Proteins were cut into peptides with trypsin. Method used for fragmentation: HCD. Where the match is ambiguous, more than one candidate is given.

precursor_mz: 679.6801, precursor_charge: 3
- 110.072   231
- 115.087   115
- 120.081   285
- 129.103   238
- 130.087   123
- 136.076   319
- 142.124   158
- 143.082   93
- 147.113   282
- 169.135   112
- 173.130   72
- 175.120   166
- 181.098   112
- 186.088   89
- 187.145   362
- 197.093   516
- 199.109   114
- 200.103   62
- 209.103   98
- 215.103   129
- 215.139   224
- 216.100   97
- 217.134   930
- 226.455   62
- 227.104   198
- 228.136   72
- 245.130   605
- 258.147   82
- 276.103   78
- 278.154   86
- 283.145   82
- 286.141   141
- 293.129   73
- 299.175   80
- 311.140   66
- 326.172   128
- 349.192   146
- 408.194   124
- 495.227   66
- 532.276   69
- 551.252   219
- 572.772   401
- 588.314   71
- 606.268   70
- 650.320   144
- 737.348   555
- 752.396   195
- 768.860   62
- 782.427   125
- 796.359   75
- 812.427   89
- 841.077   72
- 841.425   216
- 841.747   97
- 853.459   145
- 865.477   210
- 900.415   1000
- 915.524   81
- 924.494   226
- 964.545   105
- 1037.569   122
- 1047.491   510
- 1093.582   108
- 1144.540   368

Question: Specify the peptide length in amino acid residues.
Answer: It contains 18 residues.

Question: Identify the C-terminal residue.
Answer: It is lysine (K).

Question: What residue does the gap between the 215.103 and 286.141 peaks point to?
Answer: Measured gap 71.038 versus residue mass 71.037: a match to alanine (A).

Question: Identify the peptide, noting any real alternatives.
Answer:
- (ac)-TAAQSQEELLAAHLEQQK - 0.99

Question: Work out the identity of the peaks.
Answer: 147.113 = y1, 532.276 = y4, 782.427 = y6, 853.459 = y7, 924.494 = y8, 1037.569 = y9, 812.427 = y14++, 215.103 = b2, 286.141 = b3, 129.103 = y1-H2O, 130.087 = y1-NH3, 197.093 = b2-H2O, 258.147 = a3, 110.072 = immonium H
Likely also present: LTPFYSVSDAMK, charge 2, m/z 679.84; its peaks: 215.139 = b2, 278.154 = y2, 349.192 = y3, 551.252 = y5, 650.320 = y6, 900.415 = y8, 1047.491 = y9, 1144.540 = y10